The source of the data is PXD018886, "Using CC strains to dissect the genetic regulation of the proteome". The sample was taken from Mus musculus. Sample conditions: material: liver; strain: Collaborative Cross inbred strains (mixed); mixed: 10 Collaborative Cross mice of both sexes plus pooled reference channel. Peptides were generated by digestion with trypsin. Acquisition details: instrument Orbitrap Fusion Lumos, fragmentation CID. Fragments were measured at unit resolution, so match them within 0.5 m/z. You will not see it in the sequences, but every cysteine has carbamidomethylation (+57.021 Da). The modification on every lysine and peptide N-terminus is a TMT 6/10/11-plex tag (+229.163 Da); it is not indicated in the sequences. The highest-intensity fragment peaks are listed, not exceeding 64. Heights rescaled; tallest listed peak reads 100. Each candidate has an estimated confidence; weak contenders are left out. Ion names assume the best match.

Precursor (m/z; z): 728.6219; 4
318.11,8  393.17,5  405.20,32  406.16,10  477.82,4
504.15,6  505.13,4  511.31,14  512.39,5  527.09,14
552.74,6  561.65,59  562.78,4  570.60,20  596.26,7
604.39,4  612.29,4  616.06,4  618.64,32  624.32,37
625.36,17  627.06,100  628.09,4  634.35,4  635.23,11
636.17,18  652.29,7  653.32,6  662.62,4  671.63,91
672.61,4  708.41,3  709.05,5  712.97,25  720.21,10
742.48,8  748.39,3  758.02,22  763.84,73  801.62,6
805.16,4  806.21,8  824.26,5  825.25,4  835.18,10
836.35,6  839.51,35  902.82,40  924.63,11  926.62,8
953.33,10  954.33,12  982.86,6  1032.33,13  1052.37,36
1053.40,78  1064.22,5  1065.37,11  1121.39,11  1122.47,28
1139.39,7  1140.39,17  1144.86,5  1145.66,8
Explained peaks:
mz,ion
561.65,b9²⁺
624.32,b4
618.64,b10²⁺
1122.47,b9
625.36,b4 isotope
511.31,b3
635.23,y4
1065.37,b8
835.18,y6
318.11,y4²⁺
836.35,y6 isotope
512.39,b3 isotope
748.39,y5
Sequence: GSHIPENTGIPLM[Oxidation]EELISIYCHR
ID confidence: 99%
Alternatives: -
Calculated mass: 2910.4571 Da
Mass error: +0.5 ppm
Cleavages seen: 8 of 22
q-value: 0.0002
Neutral mass: 2910.458 Da